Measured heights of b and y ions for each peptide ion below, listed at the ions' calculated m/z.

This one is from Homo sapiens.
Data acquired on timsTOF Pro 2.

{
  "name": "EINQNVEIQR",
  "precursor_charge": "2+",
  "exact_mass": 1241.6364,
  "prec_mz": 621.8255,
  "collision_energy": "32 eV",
  "ms2": [[545.304, 1.00, "y4"], [644.373, 0.71, "y5"], [698.347, 0.68, "b6"], [758.416, 0.69, "y6"], [1000.517, 0.65, "y8"]]
}

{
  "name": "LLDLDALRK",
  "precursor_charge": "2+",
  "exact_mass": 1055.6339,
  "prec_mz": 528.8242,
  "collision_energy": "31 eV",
  "ms2": [[342.202, 0.60, "b3"], [455.286, 0.40, "b4"], [487.335, 0.20, "y4"], [570.313, 0.42, "b5"], [602.362, 0.70, "y5"], [715.446, 0.46, "y6"], [830.473, 1.00, "y7"], [943.557, 0.31, "y8"]]
}

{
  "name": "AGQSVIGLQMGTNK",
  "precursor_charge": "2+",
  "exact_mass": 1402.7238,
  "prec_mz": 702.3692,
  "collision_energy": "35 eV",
  "ms2": [[257.124, 0.32, "b3"], [344.156, 0.25, "b4"], [419.225, 0.93, "y4"], [443.225, 0.51, "b5"], [550.265, 0.35, "y5"], [556.309, 1.00, "b6"], [678.324, 0.42, "y6"], [791.408, 0.64, "y7"], [848.429, 0.44, "y8"], [961.514, 0.37, "y9"], [1060.582, 0.36, "y10"], [1147.614, 0.22, "y11"]]
}